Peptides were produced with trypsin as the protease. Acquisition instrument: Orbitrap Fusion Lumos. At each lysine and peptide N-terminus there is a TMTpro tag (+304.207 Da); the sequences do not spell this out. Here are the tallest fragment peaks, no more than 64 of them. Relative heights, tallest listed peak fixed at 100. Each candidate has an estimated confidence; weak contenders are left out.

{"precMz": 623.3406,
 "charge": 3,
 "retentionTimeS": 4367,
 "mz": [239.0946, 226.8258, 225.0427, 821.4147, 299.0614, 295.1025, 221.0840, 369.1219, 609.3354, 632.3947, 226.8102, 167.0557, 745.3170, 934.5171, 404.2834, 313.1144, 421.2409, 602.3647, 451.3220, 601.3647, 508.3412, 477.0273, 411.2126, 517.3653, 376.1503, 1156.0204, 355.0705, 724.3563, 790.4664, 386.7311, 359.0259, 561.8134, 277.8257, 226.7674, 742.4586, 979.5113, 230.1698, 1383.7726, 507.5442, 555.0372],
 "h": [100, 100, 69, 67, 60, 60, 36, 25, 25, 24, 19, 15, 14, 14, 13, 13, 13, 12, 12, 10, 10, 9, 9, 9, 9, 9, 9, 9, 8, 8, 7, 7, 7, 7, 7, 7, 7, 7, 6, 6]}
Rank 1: VLDTGSGIPDYALSR
Est. probability: 99%
Calculated monoisotopic mass: 1867.0012 Da
Error: -0.6 ppm
Share of listed intensity explained: 22%
Backbone bonds with an ion: 8 of 14
Measured neutral mass: 1867.000 Da
Order not fixed by the main ion series: T4-G5, S6-G7, Y11-R15
Fragment matches:
m/z 821.4147: y7
m/z 609.3354: y5
m/z 632.3947: b3
m/z 934.5171: b7
m/z 404.2834: b1
m/z 411.2126: y7^2
m/z 517.3653: b2
m/z 376.1503: internal PDY
m/z 724.3563: y6
m/z 790.4664: b5